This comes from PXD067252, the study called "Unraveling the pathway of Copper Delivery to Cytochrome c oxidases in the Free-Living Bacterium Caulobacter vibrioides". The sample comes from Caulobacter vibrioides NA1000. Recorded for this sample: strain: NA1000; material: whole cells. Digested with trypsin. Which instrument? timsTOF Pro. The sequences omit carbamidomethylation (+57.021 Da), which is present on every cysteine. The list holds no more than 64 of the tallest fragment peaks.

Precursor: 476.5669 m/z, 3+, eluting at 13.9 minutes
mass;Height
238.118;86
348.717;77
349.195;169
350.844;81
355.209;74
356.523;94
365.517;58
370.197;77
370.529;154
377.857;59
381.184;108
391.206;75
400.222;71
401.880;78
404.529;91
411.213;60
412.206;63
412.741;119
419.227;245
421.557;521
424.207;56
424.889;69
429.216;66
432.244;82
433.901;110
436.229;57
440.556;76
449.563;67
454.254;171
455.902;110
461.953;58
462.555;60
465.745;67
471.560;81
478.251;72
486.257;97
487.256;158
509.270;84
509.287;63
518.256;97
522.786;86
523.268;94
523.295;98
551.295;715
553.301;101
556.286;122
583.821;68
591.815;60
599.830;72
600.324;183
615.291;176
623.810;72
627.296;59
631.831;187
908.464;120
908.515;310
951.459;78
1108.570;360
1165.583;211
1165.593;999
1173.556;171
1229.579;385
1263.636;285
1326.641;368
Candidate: TPGHM[Oxidation]EAIRPM[Oxidation]R (confidence 0.90)
Mods: oxidation on M5 and oxidation on M11 | Elemental formula: C58H98N20O18S2 | Theoretical neutral mass: 1426.6809 Da | Mass error: -1.4 ppm | Bonds covered: 4 of 11 | Protein: Cell shape-determining protein MreB (mreB, A0A0H3C7V4) | Order not shown by the fragments: G3-H4, M5-M11
Fragment matches:
b3-H2O	238.12
y3-CH4SO	355.21
y7-NH3++	436.23
y8-CH4SO++	486.26
y8++	518.26
y10++	615.29
b11++	627.30
y9-CH4SO	1108.57
y10-CH4SO	1165.58
y10	1229.58
y11	1326.64